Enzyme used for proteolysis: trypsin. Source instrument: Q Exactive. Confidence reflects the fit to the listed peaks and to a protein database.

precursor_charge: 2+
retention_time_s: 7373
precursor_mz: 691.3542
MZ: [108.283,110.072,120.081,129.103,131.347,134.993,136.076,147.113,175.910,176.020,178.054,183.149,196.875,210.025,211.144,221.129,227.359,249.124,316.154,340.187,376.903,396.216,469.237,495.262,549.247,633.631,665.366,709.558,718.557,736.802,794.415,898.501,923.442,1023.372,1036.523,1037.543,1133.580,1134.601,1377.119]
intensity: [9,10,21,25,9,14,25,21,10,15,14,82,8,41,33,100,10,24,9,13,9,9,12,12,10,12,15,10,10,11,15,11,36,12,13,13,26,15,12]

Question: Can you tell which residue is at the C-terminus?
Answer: The residue is lysine (K).

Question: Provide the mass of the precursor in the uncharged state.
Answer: With 1.00728 as the proton mass, (m/z − 1.00728) × 2 = 1380.694 Da.

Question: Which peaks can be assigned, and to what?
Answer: 147.113 (y1 +K); 495.262 (y4 +NAY); 665.366 (y6 +VA); 794.415 (y7 +E); 923.442 (y8 +E); 1036.523 (y9 +L); 1133.580 (y10 +P); 249.124 (b2 +TF); 129.103 (y1-H2O); 221.129 (a2); 183.149 (PL-CO internal); 211.144 (PL internal); 340.187 (PLE internal); 120.081 (imm. F); 136.076 (imm. Y)

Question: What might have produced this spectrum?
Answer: TFPLEEVANAYK (99%)